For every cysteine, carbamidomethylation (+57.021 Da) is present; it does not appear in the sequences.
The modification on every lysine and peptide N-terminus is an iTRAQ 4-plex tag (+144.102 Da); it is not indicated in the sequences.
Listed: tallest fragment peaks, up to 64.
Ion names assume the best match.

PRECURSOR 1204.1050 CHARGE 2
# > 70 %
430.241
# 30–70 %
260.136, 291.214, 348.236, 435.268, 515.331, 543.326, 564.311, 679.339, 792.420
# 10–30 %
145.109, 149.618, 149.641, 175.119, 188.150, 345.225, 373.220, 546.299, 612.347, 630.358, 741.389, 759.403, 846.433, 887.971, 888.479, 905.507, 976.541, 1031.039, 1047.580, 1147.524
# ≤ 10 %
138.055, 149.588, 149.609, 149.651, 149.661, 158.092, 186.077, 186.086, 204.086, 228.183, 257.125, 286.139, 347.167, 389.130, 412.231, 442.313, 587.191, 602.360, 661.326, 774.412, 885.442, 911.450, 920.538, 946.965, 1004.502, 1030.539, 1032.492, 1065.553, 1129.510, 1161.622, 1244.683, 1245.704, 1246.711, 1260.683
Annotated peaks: 291.21: y1, 348.24: y2, 435.27: y3, 564.31: y4, 679.34: y5, 792.42: y6, 905.51: y7, 976.54: y8, 1047.58: y9, 1161.62: y10, 1260.68: y11, 260.14: b1, 373.22: b2, 430.24: b3, 543.33: b4, 630.36: b5, 759.40: b6, 846.43: b7, 1032.49: b9, 1147.52: b10, 546.30: y4-H2O, 661.33: y5-H2O, 774.41: y6-H2O, 888.48: y7-NH3, 412.23: b3-H2O, 612.35: b5-H2O, 741.39: b6-H2O, 885.44: b8-H2O, 1129.51: b10-H2O, 345.23: a2, 515.33: a4, 602.36: a5, 1004.50: a9, 158.09: internal-NA-CO, 186.09: internal-NA, 257.13: internal-NAA, 389.13: internal-SGED, 145.11: whole tag
Proposed sequence: DLGLSESGEDVNAAILDESGK 99%
Modified residues: only the fixed ones | Error: -2.1 ppm | Cleavages seen: 19 of 20 | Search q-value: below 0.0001 | Protein's organism: Mus musculus | Observed mass: 2406.195 Da

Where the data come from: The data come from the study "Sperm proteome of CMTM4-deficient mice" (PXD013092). The sample analysed here came from Mus musculus. Experimental condition: material: sperm; itraq mix: Cmtm4 knockout and wild type. The protease here was trypsin. Acquired on Q Exactive.